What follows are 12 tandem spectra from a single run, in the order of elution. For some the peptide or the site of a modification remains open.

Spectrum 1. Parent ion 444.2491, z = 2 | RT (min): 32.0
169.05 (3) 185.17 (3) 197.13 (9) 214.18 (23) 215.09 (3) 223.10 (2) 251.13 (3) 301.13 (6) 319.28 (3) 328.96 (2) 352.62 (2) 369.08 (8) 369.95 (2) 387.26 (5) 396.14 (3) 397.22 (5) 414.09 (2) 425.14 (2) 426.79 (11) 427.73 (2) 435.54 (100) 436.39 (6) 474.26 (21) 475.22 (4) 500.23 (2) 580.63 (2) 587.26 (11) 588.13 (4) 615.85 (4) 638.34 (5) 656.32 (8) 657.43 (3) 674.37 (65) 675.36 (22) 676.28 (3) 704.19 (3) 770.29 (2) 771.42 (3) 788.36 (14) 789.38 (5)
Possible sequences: {"VNSLSSFK[+6.0201]": "99%"}
Peaks accounted for:
- 387.26: y3
- 474.26: y4
- 587.26: y5
- 674.37: y6
- 788.36: y7
- 214.18: b2
- 301.13: b3
- 414.09: b4
- 656.32: y6-H2O
- 771.42: y7-NH3
- 197.13: b2-NH3
- 396.14: b4-H2O
- 397.22: b4-NH3
- 435.54: parent-H2O++
- 475.22: y4 iso1
- 588.13: y5 iso1
- 675.36: y6 iso1
- 789.38: y7 iso1

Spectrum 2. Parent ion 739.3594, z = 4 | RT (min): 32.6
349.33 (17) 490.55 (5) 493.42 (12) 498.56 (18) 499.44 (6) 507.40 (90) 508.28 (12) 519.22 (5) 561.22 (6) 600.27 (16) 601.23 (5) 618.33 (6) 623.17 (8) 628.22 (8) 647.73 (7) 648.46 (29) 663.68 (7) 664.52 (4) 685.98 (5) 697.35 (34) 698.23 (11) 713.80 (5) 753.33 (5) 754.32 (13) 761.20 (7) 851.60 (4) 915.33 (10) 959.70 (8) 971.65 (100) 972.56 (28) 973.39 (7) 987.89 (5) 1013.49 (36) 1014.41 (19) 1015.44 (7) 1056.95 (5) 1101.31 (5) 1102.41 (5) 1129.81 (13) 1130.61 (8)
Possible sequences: {"GHP[+15.9949]GPVGPQGLP[+15.9949]GAAGHP[+15.9949]GVEGPEGPP[+15.9949]GPTGR": "40%"}
Peaks accounted for:
- 600.27: y6
- 697.35: y7
- 754.32: y8
- 971.65: y21++
- 561.22: b6
- 618.33: b7
- 1013.49: b11
- 959.70: b21++
- 987.89: b22++
- 1101.31: b24++
- 1129.81: b25++
- 349.33: y7++ or b8-H2O++
- 507.40: b11++ or b17+++
- 601.23: y6 iso1
- 698.23: y7 iso1
- 1014.41: b11 iso1

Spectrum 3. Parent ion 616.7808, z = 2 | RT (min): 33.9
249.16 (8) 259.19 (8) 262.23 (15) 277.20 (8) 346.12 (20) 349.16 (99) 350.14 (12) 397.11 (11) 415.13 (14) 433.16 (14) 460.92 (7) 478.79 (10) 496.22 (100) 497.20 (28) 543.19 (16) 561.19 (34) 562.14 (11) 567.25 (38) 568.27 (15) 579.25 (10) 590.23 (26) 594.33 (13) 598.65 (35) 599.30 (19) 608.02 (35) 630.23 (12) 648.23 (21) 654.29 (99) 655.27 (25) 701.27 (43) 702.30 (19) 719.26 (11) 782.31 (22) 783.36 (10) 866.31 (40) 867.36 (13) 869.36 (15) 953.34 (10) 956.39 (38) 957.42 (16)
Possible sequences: {"Q[+0.9840]FSSQSAFSSR": "99%"}
Peaks accounted for:
- 262.23: y2
- 349.16: y3
- 496.22: y4
- 567.25: y5
- 654.29: y6
- 782.31: y7
- 869.36: y8
- 956.39: y9
- 478.79: y9++
- 277.20: b2
- 579.25: b5
- 259.19: b2-H2O
- 346.12: b3-H2O
- 433.16: b4-H2O
- 561.19: b5-H2O
- 648.23: b6-H2O
- 719.26: b7-H2O
- 866.31: b8-H2O
- 953.34: b9-H2O
- 249.16: a2
- 608.02: parent-H2O++
- 350.14: y3 iso1
- 497.20: y4 iso1
- 568.27: y5 iso1
- 655.27: y6 iso1
- 783.36: y7 iso1
- 957.42: y9 iso1

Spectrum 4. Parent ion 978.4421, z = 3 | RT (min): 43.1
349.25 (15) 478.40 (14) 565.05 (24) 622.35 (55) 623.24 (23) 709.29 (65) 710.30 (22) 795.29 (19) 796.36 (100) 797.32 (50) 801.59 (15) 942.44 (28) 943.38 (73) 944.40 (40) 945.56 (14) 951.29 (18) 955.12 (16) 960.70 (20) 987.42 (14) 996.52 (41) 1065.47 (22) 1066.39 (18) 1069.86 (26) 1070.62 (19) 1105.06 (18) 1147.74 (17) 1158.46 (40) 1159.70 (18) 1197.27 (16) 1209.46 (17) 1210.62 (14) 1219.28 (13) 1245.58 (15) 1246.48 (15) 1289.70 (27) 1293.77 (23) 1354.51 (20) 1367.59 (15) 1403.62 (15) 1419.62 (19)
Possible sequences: {"LLEGEDAHLSSSQFSSSSQFSSGSQ[+0.9840]SSR": "95%"}
Peaks accounted for:
- 349.25: y3
- 622.35: y6
- 709.29: y7
- 796.36: y8
- 943.38: y9
- 1158.46: y11
- 1245.58: y12
- 1419.62: y14
- 1289.70: y25++
- 1354.51: y26++
- 1065.47: b10
- 1367.59: b13
- 801.59: b15++
- 1069.86: b20++
- 1147.74: b22-H2O++
- 987.42: b19-NH3++ or b19-H2O++
- 623.24: y6 iso1
- 797.32: y8 iso1
- 944.40: y9 iso1
- 1066.39: b10 iso1

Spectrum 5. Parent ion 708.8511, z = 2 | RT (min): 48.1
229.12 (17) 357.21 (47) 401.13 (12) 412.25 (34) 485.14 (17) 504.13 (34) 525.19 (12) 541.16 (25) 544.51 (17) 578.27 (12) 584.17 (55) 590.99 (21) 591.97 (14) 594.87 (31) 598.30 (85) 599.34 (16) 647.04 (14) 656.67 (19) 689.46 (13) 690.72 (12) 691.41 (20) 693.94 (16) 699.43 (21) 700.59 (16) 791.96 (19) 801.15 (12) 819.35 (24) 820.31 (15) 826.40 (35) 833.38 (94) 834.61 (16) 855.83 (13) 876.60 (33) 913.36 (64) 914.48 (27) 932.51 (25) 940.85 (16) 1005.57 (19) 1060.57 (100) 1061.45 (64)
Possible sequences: {"DLQFSDIGETSAK[+6.0201]": "99%"}
Peaks accounted for:
- 412.25: y4
- 541.16: y5
- 598.30: y6
- 826.40: y8
- 913.36: y9
- 1060.57: y10
- 594.87: y11++
- 229.12: b2
- 357.21: b3
- 504.13: b4
- 819.35: b7
- 876.60: b8
- 1005.57: b9
- 599.34: y6 iso1
- 820.31: b7 iso1
- 914.48: y9 iso1
- 1061.45: y10 iso1

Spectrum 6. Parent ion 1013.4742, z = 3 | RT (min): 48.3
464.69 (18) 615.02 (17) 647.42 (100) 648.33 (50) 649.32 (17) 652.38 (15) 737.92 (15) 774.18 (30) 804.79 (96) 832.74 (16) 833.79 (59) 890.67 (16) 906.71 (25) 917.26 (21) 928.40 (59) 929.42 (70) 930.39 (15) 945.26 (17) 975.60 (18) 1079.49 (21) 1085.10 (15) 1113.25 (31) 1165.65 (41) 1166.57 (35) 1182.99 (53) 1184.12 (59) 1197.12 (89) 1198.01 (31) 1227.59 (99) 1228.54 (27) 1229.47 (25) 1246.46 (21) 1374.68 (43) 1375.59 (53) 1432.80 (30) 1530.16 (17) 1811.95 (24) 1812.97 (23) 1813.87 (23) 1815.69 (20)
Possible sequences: {"GLPGPPGAP[+15.9949]GPQGFQGPPGEP[+15.9949]GEPGGSGPM[+15.9949]GPR": "15%", "GLP[+15.9949]GPPGAPGPQGFQGPPGEP[+15.9949]GEP[+15.9949]GGSGPMGPR": "10%"}
Peaks accounted for (top candidate):
- 774.18: y8
- 928.40: y10
- 464.69: y10++
- 1227.59: y13
- 647.42: b8
- 1246.46: b14
- 1374.68: b15
- 1811.95: b20
- 906.71: b20++
- 1432.80: b32++
- 804.79: y17++ or b18-H2O++
- 832.74: y18++ or b19-H2O++
- 648.33: b8 iso1
- 1228.54: y13 iso1
- 1812.97: b20 iso1

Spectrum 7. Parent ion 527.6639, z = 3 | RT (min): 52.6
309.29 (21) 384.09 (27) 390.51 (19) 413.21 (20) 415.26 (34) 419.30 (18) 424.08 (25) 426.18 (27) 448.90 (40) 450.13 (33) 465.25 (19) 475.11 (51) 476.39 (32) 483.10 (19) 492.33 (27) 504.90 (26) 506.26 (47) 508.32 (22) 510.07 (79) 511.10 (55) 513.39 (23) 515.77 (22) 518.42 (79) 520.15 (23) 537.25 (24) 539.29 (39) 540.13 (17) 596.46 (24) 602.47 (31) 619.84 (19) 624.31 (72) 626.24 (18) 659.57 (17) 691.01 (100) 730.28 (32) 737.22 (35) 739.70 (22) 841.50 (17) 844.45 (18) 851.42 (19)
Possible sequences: {"GK[+6.0201]LGLVGVNLSLDGVK[+6.0201]": "90%"}
Peaks accounted for:
- 309.29: y3
- 424.08: y4
- 537.25: y5
- 624.31: y6
- 737.22: y7
- 851.42: y8
- 426.18: y8++
- 475.11: b5
- 730.28: b8
- 844.45: b9
- 520.15: y5-NH3

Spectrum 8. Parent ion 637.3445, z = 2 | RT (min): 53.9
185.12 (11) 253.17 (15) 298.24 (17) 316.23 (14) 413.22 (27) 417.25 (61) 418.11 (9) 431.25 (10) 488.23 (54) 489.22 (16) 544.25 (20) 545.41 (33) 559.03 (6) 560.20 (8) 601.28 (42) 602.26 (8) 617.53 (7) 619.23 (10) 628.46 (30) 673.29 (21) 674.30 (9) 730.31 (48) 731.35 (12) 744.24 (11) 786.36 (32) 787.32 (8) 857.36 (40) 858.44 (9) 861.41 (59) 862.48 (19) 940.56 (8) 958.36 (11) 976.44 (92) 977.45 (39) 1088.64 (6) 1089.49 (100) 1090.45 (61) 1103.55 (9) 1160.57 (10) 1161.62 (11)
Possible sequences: {"LALDMEIATYK[+6.0201]": "99%"}
Peaks accounted for:
- 316.23: y2
- 417.25: y3
- 488.23: y4
- 601.28: y5
- 730.31: y6
- 861.41: y7
- 431.25: y7++
- 976.44: y8
- 1089.49: y9
- 545.41: y9++
- 1160.57: y10
- 185.12: b2
- 298.24: b3
- 413.22: b4
- 544.25: b5
- 673.29: b6
- 786.36: b7
- 857.36: b8
- 958.36: b9
- 940.56: b9-H2O
- 1103.55: b10-H2O
- 628.46: parent-H2O++
- 418.11: y3 iso1
- 489.22: y4 iso1
- 602.26: y5 iso1
- 674.30: b6 iso1
- 731.35: y6 iso1
- 787.32: b7 iso1
- 858.44: b8 iso1
- 862.48: y7 iso1
- 977.45: y8 iso1
- 1090.45: y9 iso1

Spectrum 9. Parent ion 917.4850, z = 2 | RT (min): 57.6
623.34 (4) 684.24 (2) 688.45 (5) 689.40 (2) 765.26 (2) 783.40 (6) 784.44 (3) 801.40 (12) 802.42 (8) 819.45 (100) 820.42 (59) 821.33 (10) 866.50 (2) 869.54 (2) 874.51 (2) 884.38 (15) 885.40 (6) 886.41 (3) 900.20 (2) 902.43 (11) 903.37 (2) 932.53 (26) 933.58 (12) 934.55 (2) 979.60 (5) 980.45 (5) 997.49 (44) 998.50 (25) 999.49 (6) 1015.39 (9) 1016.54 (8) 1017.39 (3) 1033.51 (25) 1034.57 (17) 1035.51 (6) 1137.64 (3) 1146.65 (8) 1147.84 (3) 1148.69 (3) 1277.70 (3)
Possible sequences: {"AVTQ[+0.9840]SAEITIPVTFEAR": "85%"}
Peaks accounted for:
- 623.34: y5
- 819.45: y7
- 932.53: y8
- 1033.51: y9
- 1146.65: y10
- 688.45: b7
- 801.40: b8
- 902.43: b9
- 1015.39: b10
- 783.40: b8-H2O
- 884.38: b9-H2O
- 997.49: b10-H2O
- 874.51: a9
- 689.40: b7 iso1
- 820.42: y7 iso1
- 903.37: b9 iso1
- 933.58: y8 iso1
- 1034.57: y9 iso1
- 1147.84: y10 iso1

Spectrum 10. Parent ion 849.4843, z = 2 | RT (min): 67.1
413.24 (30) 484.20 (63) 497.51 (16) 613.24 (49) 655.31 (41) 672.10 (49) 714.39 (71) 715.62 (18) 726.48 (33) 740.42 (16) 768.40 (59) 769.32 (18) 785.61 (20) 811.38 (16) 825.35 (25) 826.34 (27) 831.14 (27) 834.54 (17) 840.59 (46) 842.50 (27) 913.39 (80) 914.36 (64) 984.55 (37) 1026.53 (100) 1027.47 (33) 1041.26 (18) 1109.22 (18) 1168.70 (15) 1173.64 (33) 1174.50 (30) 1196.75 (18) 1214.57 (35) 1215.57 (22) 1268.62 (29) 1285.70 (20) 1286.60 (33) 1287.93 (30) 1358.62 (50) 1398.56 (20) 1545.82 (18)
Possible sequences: {"ILLANFLAQTEALM[+15.9949]K[+6.0201]": "99%"}
Peaks accounted for:
- 413.24: y3
- 484.20: y4
- 613.24: y5
- 714.39: y6
- 842.50: y7
- 913.39: y8
- 1026.53: y9
- 1173.64: y10
- 1287.93: y11
- 1358.62: y12
- 672.10: b6
- 785.61: b7
- 984.55: b9
- 1214.57: b11
- 1285.70: b12
- 1398.56: b13
- 1545.82: b14
- 825.35: y7-NH3
- 655.31: b6-NH3
- 1196.75: b11-H2O
- 1268.62: b12-NH3
- 497.51: a5
- 840.59: parent-H2O++
- 1027.47: y9 iso1
- 1174.50: y10 iso1
- 1215.57: b11 iso1

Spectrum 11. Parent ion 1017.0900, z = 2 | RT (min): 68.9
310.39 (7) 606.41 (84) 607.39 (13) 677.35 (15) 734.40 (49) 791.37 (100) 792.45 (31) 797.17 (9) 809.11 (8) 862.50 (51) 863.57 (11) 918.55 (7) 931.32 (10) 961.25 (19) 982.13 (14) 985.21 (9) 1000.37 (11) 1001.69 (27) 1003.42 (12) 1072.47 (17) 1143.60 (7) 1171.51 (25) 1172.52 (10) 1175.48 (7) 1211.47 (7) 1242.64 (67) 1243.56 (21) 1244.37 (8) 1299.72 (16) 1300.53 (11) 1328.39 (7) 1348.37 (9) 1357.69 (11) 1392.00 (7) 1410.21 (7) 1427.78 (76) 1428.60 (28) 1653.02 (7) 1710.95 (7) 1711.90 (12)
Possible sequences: {"LVQIEYALAAVAGGAPSVGIK[+6.0201]": "90%"}
Peaks accounted for:
- 606.41: y6
- 677.35: y7
- 734.40: y8
- 791.37: y9
- 862.50: y10
- 1001.69: b9
- 1072.47: b10
- 1171.51: b11
- 1242.64: b12
- 1299.72: b13
- 1427.78: b15
- 1710.95: b18
- 1143.60: a11
- 607.39: y6 iso1
- 792.45: y9 iso1
- 863.57: y10 iso1
- 1172.52: b11 iso1
- 1243.56: b12 iso1
- 1300.53: b13 iso1
- 1428.60: b15 iso1

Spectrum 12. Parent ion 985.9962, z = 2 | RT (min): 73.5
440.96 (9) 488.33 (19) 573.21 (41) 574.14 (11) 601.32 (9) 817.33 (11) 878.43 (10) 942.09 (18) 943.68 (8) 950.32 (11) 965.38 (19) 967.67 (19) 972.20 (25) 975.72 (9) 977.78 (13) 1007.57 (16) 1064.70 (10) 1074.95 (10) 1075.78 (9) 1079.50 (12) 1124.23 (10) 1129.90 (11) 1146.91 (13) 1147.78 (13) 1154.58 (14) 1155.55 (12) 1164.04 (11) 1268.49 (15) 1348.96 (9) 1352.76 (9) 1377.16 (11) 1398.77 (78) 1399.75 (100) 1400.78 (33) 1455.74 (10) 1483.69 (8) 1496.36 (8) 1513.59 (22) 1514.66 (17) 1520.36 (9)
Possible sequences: {"TQ[+0.9840]NLDPFFENYISILR": "65%", "TQN[+0.9840]LDPFFENYISILR": "20%"}
Peaks accounted for (top candidate):
- 488.33: y4
- 601.32: y5
- 878.43: y7
- 1007.57: y8
- 1154.58: y9
- 1398.77: y11
- 1513.59: y12
- 573.21: b5
- 817.33: b7
- 1483.69: b12
- 574.14: b5 iso1
- 1155.55: y9 iso1
- 1514.66: y12 iso1

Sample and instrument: Sample from Mus musculus. Bone/cartilage: DTT/IAA, 4 M GuHCl, trypsin; plasma and cryomilled skin: urea/SDS extraction, methanol/chloroform precipitation, trypsin; C18 SPE. Nano-LC (50 cm EASY-Spray, 60 min gradient) on Orbitrap Fusion Lumos or Q Exactive HF. Recorded for this sample: treatment: pulsed SILAC heavy lysine diet. Digest: trypsin. Acquired with CID fragmentation. Fragments were measured at unit resolution, so match them within 0.5 m/z.